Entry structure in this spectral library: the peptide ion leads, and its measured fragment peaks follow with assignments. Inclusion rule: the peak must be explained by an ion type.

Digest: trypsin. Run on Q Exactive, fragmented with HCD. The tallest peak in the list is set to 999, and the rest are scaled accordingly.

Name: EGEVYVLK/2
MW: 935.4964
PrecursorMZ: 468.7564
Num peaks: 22
72.082 924 V immonium
84.045 240 E-H2O immonium
84.082 158 K-NH3 immonium
86.097 999 L/I immonium
102.055 445 a1
129.102 343 y1-H2O
130.087 237 y1-NH3
136.076 191 Y immonium
147.113 619 y1
169.061 302 b2-H2O
187.072 102 b2
201.123 146 internal EV-CO
229.118 338 internal EV
260.197 691 y2
263.139 178 internal VY
286.140 971 internal GEV
298.104 332 b3-H2O
359.265 398 y3
397.172 286 b4-H2O
522.329 797 y4
560.234 120 b5-H2O
621.398 253 y5
Confidence in the match: 99%

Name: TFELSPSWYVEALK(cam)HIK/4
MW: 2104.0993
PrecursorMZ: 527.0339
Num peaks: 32
147.113 103 y1
159.092 688 W immonium
185.092 114 internal SP
221.129 999 a2
235.144 256 internal YV-CO
249.124 393 b2
260.197 103 y2
263.139 135 internal YV
274.119 102 internal SW
277.118 154 internal FE
378.166 300 b3
397.256 156 y3
439.267 115 y7-H2O^2+
448.272 152 y7^2+
497.807 358 y8^2+
509.950 199 y12^3+
510.284 204 y12^3+ 13C
560.271 162 b5-H2O
578.282 187 b5
579.341 599 y9^2+
582.372 169 y4
663.862 98 y10-NH3^2+
672.377 367 y10^2+
695.457 130 y5
706.889 112 y11-H2O^2+
715.894 205 y11^2+
755.421 108 y12-H2O^2+
764.419 158 y12^2+
766.494 278 y6
895.536 419 y7
994.606 250 y8
1157.667 112 y9
Confidence in the match: 85%